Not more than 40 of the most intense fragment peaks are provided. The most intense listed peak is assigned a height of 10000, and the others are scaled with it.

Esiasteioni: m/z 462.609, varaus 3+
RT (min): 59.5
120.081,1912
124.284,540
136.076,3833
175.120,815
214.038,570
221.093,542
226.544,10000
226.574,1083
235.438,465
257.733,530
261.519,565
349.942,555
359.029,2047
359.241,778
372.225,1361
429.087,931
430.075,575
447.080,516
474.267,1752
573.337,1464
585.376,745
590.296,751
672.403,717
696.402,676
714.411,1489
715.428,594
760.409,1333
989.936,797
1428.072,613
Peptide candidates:
* TRLTLEVVDAIR - 99%
Molecular formula: C60H108N18O19 | Monoisotopic mass: 1384.8038 Da | Backbone bonds with an ion: 6 of 11 | Source protein: NADH:flavin oxidoreductase/NADH oxidase N-terminal domain-containing protein (FOMPIDRAFT_43421, S8EJL0) | Location: 240-251 | Measured neutral mass: 1384.805 Da | Residues whose order the peaks leave open: T1-L5, A10-I11
Fragment annotation:
y4 474.27
b6 714.41
y5 573.34
y1 175.12
y3 359.24
b5 585.38
y6 672.40
b6-H2O 696.40

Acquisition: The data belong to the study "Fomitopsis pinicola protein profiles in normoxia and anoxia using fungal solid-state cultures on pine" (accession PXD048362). The biological source of the sample is Fomitopsis pinicola. Digested with trypsin. Instrument = Orbitrap Exploris 480.